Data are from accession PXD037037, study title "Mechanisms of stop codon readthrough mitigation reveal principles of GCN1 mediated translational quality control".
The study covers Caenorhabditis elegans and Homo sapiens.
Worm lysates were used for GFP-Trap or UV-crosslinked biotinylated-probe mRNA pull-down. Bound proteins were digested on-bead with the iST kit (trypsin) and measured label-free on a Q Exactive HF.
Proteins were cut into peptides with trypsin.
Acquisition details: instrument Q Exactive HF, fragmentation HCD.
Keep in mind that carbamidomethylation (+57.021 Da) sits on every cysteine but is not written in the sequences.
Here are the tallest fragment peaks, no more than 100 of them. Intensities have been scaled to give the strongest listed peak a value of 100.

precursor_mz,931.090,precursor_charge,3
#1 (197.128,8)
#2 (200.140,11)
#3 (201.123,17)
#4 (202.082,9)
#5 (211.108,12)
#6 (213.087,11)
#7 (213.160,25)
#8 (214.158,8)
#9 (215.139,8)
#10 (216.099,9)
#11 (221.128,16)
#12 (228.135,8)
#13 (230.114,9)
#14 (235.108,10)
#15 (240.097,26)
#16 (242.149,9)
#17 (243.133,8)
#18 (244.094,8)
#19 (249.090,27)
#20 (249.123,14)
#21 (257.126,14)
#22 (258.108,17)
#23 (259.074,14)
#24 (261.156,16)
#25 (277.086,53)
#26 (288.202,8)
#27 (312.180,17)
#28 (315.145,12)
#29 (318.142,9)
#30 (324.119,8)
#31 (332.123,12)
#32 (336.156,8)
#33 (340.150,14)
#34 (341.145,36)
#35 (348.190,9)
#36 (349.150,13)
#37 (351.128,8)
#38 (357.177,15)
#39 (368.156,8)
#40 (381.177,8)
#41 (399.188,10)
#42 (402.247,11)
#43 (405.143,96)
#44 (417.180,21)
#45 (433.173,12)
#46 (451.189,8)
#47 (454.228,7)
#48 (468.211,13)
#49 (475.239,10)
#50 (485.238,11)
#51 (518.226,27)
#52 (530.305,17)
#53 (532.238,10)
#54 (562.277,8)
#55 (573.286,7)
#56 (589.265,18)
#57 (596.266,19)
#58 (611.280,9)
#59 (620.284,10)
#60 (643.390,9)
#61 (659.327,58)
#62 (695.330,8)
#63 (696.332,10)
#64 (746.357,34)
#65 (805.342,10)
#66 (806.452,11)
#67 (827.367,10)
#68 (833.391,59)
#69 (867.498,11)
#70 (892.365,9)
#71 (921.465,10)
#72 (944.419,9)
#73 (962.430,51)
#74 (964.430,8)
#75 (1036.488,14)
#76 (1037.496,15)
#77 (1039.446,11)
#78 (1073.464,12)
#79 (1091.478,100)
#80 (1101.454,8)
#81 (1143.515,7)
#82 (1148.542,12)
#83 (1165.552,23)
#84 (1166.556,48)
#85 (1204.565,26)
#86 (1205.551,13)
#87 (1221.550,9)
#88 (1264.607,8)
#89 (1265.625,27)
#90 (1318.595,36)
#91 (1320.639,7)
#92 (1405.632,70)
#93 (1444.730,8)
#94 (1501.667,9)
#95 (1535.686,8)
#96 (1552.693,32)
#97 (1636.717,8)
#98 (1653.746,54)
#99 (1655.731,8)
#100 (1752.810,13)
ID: M[Oxidation]EQLATDSFVTFSNIEESSPSYHR
ID confidence: 99%
Modified residues: oxidation on M1
Monoisotopic mass: 2790.2443 Da
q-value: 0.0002
Source protein: Protein EFR3 homolog (efr-3, Q09263)
Location: 114-137
Organism: Caenorhabditis elegans
Measured neutral mass: 2790.248 Da
Stretches of unproven order: M1-E2, T6-D7, H23-R24
Fragment matches: 200.140 (NI-CO internal); 201.123 (VT internal); 202.082 (SN internal); 213.087 (b2-CH4SO); 215.139 (IE-CO internal); 221.128 (TF-CO internal); 228.135 (NI internal); 230.114 (EQ-CO internal); 235.108 (SF internal); 240.097 (EQ-H2O internal); 242.149 (QL internal); 243.133 (IE internal); 249.090 (a2); 249.123 (TF internal); 258.108 (EQ internal); 259.074 (b2-H2O); 277.086 (b2); 312.180 (y2); 318.142 (TFS-H2O internal); 336.156 (TFS internal); 341.145 (b3-CH4SO); 348.190 (FVT internal); 349.150 (FSN internal); 357.177 (NIE internal); 405.143 (b3); 454.228 (b4-CH4SO); 475.239 (y3); 518.226 (b4); 562.277 (y4); 589.265 (b5); 659.327 (y5); 746.357 (y6); 805.342 (b7); 827.367 (y14++); 833.391 (y7); 892.365 (b8); 944.419 (y8-H2O); 962.430 (y8); 1039.446 (b9); 1073.464 (y9-H2O); 1091.478 (y9); 1204.565 (y10); 1221.550 (b11-H2O); 1318.595 (y11); 1405.632 (y12); 1535.686 (y13-NH3); 1552.693 (y13); 1636.717 (y14-NH3); 1653.746 (y14); 1752.810 (y15)